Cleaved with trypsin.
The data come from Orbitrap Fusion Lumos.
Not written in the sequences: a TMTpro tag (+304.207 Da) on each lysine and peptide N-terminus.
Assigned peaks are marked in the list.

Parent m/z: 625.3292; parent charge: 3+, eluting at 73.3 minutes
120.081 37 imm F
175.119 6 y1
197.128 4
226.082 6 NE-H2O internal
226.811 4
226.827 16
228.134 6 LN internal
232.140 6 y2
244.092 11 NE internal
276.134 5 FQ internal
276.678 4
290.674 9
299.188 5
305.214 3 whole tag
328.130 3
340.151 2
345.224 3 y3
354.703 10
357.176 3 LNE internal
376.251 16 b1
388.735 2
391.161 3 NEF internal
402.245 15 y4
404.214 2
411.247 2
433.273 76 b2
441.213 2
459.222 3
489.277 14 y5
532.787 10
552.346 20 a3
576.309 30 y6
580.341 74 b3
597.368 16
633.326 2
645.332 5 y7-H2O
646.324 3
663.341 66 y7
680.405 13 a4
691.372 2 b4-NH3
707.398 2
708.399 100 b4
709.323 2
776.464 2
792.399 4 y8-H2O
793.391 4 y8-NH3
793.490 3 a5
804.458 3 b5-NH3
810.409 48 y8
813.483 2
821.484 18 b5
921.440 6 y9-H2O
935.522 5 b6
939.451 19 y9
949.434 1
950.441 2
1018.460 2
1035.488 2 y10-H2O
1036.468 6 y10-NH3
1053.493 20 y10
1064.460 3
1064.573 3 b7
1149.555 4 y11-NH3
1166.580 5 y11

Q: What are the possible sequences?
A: AGFQLNEFSSSGLGR
Match confidence: 0.99

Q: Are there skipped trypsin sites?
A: None.

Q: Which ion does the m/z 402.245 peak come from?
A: m/z 402.245 corresponds to y4, i.e. the last 4 residues (GLGR), charge 1+.

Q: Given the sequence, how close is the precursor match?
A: Compared with the calculated m/z (625.3291), the error amounts to +0.2 ppm.